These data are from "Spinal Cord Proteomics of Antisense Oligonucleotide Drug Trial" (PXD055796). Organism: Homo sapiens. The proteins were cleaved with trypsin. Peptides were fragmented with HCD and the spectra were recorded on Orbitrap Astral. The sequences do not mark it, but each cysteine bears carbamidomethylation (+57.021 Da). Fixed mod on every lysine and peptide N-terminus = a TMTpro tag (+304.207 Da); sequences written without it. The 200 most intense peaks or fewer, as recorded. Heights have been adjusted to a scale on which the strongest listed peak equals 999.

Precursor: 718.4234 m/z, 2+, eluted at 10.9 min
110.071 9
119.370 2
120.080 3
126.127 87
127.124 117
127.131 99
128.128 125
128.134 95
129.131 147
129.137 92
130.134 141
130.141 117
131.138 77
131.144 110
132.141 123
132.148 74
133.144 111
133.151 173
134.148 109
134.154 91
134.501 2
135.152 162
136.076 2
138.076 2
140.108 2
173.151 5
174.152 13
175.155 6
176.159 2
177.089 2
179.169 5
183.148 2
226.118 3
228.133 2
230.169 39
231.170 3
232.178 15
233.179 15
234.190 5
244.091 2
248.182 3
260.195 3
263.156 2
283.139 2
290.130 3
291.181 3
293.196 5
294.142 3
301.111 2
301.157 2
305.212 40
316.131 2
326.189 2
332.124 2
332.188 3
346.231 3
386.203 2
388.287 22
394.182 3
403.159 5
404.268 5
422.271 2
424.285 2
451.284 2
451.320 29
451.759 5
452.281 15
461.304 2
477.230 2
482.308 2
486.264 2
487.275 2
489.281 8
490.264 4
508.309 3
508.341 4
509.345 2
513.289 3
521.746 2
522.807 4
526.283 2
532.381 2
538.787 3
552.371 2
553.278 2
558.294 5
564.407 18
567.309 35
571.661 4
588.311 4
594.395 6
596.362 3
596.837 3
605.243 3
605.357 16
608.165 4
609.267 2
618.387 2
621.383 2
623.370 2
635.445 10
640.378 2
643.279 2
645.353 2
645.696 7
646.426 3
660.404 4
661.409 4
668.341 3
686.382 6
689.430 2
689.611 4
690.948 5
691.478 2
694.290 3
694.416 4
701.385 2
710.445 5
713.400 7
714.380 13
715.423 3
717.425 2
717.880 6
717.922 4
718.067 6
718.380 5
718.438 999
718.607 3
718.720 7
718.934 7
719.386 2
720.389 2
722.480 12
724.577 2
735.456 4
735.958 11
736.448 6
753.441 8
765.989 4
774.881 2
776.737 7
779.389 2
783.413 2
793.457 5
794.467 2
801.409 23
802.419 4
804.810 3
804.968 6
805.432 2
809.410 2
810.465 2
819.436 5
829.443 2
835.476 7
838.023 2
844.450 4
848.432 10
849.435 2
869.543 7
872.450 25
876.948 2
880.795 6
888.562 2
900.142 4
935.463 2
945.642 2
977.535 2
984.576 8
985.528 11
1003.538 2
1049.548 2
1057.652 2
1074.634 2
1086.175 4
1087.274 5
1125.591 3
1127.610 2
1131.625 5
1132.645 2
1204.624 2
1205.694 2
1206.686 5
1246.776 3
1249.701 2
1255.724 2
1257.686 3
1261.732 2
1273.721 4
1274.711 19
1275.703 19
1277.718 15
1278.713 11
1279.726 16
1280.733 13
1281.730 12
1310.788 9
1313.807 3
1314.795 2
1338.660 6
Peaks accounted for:
immonium F: 120.080
reporter: 126.127
reporter: 127.124
reporter: 127.131
reporter: 128.128
reporter: 128.134
reporter: 129.131
reporter: 129.137
reporter: 130.134
reporter: 130.141
reporter: 131.138
reporter: 131.144
reporter: 132.141
reporter: 132.148
reporter: 133.144
reporter: 133.151
reporter: 134.148
reporter: 134.154
reporter: 135.152
cleaved tag: 305.212
a1: 424.285
y1: 451.320
b1: 452.281
y2: 564.407
b2: 567.309
y3: 635.445
a3: 686.382
b3: 714.380
y4: 722.480
b4-H2O: 783.413
b4: 801.409
b4 M+1: 802.419
a5: 844.450
y5: 869.543
b5: 872.450
y6: 984.576
b6: 985.528
Top candidate: FDFSALK, very strong, 99%
Chemical formula: C56[13C]14H108N10[15N]4O17 | Theoretical neutral mass: 1434.8368 Da | Mass error: -3.2 ppm | Bond coverage: 6 of 6 | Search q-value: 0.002 | Source protein: Phosphoglucomutase-1 (PGM1, P36871) | Protein's organism: Homo sapiens | Cleavage: one end was not made by the enzyme | Stretches of unproven order: none